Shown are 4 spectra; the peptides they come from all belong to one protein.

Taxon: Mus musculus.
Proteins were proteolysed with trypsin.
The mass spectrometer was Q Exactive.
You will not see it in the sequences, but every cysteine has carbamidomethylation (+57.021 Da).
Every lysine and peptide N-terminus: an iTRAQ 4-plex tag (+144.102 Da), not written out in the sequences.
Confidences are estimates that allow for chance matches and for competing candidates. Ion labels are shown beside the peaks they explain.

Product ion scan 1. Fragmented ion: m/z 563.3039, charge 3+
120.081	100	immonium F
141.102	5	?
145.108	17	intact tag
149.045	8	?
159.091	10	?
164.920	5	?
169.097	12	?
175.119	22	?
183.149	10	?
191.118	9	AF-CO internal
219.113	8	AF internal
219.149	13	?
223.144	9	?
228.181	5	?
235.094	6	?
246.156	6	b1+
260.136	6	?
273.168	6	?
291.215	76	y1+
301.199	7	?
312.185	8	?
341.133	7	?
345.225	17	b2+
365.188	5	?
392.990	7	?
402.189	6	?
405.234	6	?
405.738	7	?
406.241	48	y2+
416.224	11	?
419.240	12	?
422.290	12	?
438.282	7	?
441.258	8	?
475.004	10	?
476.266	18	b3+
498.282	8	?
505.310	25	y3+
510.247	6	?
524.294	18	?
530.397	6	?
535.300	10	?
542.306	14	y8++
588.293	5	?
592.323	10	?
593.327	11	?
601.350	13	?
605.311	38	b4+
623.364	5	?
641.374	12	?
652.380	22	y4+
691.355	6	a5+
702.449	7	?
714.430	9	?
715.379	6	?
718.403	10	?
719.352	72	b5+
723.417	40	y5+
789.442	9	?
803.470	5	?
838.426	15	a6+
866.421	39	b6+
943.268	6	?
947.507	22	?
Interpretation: TVMENFVAFVDK
Assignment confidence: very high

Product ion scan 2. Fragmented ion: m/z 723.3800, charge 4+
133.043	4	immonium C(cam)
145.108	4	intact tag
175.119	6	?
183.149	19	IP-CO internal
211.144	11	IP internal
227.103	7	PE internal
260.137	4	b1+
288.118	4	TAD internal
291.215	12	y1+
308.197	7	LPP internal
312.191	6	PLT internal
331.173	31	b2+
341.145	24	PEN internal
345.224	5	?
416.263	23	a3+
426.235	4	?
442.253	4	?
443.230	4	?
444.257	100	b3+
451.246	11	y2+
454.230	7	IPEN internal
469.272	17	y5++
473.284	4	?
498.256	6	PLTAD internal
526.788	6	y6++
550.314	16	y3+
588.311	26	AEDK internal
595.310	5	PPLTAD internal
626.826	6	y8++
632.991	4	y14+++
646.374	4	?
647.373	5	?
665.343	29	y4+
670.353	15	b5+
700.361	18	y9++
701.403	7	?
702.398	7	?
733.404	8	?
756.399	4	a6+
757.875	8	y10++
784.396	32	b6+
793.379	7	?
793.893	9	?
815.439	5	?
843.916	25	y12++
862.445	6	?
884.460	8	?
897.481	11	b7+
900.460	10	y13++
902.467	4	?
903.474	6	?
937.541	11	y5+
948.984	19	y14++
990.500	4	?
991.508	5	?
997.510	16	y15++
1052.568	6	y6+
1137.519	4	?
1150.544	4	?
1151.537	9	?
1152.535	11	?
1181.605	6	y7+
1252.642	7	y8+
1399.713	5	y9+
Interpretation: DAIPENLPPLTADFAEDKDVCK
Assignment confidence: very high

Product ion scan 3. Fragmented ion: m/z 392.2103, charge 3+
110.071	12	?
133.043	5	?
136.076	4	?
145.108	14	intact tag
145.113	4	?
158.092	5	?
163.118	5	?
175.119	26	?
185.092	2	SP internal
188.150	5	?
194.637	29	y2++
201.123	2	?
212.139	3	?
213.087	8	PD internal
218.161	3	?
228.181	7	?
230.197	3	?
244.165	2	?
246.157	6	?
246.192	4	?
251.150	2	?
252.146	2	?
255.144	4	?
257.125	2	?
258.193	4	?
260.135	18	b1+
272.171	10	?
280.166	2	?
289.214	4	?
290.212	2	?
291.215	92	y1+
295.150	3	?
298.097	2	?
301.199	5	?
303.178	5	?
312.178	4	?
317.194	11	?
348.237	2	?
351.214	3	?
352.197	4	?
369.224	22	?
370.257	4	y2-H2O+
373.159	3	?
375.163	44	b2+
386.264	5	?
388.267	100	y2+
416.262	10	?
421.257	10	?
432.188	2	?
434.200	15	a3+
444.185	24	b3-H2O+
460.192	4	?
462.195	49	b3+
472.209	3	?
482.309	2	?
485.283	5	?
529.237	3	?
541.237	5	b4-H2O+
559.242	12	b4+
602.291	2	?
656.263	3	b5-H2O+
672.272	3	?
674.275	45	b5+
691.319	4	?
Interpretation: DDSPDLPK
Assignment confidence: very high

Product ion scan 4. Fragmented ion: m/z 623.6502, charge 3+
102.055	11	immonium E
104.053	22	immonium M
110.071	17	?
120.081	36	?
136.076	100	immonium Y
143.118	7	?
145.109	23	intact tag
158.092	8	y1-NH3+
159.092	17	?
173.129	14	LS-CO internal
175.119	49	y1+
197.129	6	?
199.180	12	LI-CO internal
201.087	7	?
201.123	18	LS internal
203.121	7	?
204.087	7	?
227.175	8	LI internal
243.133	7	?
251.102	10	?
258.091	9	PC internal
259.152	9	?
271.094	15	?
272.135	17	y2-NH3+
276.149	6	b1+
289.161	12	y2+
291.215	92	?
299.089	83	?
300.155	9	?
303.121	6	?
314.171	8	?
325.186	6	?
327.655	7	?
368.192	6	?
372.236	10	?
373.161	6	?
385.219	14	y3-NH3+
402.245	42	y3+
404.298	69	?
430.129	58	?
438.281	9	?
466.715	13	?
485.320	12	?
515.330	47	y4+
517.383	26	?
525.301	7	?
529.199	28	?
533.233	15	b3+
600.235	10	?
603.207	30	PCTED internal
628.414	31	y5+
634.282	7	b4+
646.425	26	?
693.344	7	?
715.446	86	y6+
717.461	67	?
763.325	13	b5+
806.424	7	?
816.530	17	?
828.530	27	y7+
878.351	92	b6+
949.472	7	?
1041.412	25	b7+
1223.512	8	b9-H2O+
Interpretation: MPCTEDYLSLILNR
Assignment confidence: very high

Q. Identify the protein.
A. Albumin (ALB, P02769, Bos taurus).

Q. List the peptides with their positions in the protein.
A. DDSPDLPK (131-138), DAIPENLPPLTADFAEDKDVCK (319-340), MPCTEDYLSLILNR (469-482), TVMENFVAFVDK (569-580).

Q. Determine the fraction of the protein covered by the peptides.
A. 56/607 residues (9%).